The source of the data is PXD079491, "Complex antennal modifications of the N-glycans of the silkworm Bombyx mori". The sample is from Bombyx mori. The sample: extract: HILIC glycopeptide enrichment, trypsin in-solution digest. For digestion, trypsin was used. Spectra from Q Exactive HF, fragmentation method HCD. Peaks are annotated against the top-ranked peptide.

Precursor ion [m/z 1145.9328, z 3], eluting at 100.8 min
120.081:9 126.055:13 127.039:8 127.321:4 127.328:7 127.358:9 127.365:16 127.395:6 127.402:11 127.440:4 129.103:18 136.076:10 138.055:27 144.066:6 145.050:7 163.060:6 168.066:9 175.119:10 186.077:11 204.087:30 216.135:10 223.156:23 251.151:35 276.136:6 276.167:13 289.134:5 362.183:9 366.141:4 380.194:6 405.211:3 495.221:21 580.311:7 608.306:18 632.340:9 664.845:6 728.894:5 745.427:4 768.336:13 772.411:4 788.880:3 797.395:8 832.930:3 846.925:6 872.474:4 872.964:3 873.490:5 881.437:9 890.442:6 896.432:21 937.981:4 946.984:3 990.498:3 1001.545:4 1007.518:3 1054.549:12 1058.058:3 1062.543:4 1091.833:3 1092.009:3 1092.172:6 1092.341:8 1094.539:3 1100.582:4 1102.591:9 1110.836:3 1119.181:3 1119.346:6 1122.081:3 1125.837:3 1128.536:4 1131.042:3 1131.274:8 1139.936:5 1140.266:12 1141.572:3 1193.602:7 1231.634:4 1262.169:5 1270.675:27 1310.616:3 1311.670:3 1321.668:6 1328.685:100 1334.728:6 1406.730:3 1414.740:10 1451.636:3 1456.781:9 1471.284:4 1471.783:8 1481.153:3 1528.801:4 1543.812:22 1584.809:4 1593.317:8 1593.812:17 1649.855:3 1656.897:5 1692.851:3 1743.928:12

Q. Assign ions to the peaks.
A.
m/z 175.119: y1
m/z 276.167: y2
m/z 405.211: y3
m/z 632.340: y5
m/z 745.427: y6
m/z 873.490: y7
m/z 1001.545: y8
m/z 1102.591: y9
m/z 1231.634: y10
m/z 1328.685: y11
m/z 664.845: y11^2
m/z 1456.781: y12
m/z 728.894: y12^2
m/z 1543.812: y13
m/z 772.411: y13^2
m/z 1656.897: y14
m/z 1743.928: y15
m/z 872.474: y15^2
m/z 1058.058: y19^2
m/z 1122.081: y20^2
m/z 1270.675: y23^2
m/z 1334.728: y24^2
m/z 1414.740: y25^2
m/z 1471.284: y26^2
m/z 1528.801: y27^2
m/z 1593.317: y28^2
m/z 1062.543: y28^3
m/z 1649.855: y29^2
m/z 251.151: b2
m/z 380.194: b3
m/z 495.221: b4
m/z 608.306: b5
m/z 768.336: b6
m/z 896.432: b7
m/z 1094.539: b9
m/z 1193.602: b10
m/z 1321.668: b11
m/z 797.395: b14^2
m/z 1692.851: b15
m/z 846.925: b15^2
m/z 890.442: b16^2
m/z 946.984: b17^2
m/z 990.498: b18^2
m/z 1054.549: b19^2
m/z 1311.670: y11-NH3
m/z 1262.169: y23-NH3^2
m/z 1584.809: y28-NH3^2
m/z 362.183: b3-H2O
m/z 788.880: b14-NH3^2
m/z 881.437: b16-H2O^2
m/z 937.981: b17-H2O^2
m/z 223.156: a2
m/z 580.311: a5
m/z 216.135: int SK
m/z 289.134: int C[Carbamidomethyl]K
m/z 1471.783: y26^2 M+1
m/z 1593.812: y28^2 M+1

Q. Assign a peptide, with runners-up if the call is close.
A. {"HLEDIC[Carbamidomethyl]KPTVQTGNVSISKPETQQLNLETR": 0.99}